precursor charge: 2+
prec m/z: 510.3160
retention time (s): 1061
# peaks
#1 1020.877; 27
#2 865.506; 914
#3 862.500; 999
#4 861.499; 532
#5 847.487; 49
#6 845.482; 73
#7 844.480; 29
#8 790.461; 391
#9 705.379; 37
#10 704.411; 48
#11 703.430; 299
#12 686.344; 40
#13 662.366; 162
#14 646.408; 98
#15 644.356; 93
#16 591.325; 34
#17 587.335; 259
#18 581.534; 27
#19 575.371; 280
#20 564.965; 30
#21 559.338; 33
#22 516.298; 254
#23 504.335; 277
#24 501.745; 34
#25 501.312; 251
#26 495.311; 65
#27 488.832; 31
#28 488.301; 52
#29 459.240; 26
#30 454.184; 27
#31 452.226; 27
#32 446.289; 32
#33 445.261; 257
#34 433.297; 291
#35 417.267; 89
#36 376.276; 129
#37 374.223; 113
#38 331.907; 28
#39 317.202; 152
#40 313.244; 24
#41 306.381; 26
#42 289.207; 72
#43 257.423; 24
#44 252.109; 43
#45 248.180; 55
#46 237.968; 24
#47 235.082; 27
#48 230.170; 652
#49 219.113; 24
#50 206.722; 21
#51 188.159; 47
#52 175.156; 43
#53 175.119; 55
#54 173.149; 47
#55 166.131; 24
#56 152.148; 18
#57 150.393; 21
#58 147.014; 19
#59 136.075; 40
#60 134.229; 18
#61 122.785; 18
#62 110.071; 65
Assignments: 376.276 = y1 +K(tmt) | 433.297 = y2 +G | 504.335 = y3 +A | 575.371 = y4 +A | 646.408 = y5 +A | 703.430 = y6 +G | 317.202 = b1 +(tmt)-S | 374.223 = b2 +G | 445.261 = b3 +A | 516.298 = b4 +A | 587.335 = b5 +A | 644.356 = b6 +G | 289.207 = a1 | 417.267 = a3 | 488.301 = a4 | 559.338 = a5 | 501.312 = p-H2O²⁺ | 230.170 = cleaved tag
Candidates:
1. (tmt)-SGAAAGK(tmt) (prob. 99%)
PTMs: a TMT 6/10/11-plex tag on the N-terminus and a TMT 6/10/11-plex tag on K7; Elemental formula: C38[13C]8H80N10[15N]2O13; Mass error: -0.2 ppm; Backbone bonds with an ion: 6 of 6; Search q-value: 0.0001; Species: Felis catus; Neutral mass: 1018.617 Da; Order taken from the database: none

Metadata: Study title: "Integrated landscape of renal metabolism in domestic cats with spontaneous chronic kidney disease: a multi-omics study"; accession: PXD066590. The sample was prepared from Felis catus. Sample details: material: kidney medulla. Digestion was done with trypsin. Acquisition was done on Orbitrap Fusion Lumos.